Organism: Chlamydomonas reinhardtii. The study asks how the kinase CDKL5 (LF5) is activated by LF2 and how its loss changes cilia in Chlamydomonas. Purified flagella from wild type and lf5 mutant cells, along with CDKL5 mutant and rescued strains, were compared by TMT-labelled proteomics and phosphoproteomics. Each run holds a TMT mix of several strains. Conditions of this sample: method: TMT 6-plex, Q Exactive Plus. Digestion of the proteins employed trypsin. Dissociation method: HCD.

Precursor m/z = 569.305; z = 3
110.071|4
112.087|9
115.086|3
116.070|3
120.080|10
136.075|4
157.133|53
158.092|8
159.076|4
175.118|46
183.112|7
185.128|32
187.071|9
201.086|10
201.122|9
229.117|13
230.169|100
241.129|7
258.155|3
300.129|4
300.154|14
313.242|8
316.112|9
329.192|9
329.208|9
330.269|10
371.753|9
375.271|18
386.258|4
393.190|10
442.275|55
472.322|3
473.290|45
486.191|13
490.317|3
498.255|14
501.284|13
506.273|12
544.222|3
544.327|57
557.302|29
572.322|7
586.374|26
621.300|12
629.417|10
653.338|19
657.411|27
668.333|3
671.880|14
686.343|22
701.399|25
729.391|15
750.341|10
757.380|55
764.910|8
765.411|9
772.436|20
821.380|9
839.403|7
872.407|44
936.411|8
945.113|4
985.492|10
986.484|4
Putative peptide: LADK(+229.16)LDAEDLAM(+15.99)R - 99%
Mods: a TMT 6/10/11-plex tag on K4 and oxidation on M12
Formula: C69[13C]4H125N18[15N]O25S
Monoisotopic mass: 1704.8919 Da
Protein match: Cilia- and flagella-associated protein 53 (CFAP53, A8IRJ7)
Residues the ladder does not order: L1-A2, A11-M12
Annotated peaks:
- whole tag, 230.17
- internal ADK(+229.16), 544.33
- y4-CH4SO, 442.28
- y7-CH4SO, 757.38
- a2, 157.13
- y1, 175.12
- y8-CH4SO, 872.41
- b2, 185.13
- y5-CH4SO, 557.30
- b4, 657.41
- internal DK(+229.16)L, 586.37
- internal DK(+229.16)LD, 701.40
- y6-CH4SO, 686.34
- b3, 300.15
- y5, 621.30
- y4, 506.27
- y9-CH4SO, 985.49
- y3, 393.19
- a4, 629.42
- y6, 750.34
- y3-CH4SO, 329.19
- b4^2+, 329.21
- y7, 821.38
- internal DAE, 316.11
- imm(R-NH3), 112.09
- y8, 936.41
- y1-NH3, 158.09
- y2-CH4SO, 258.16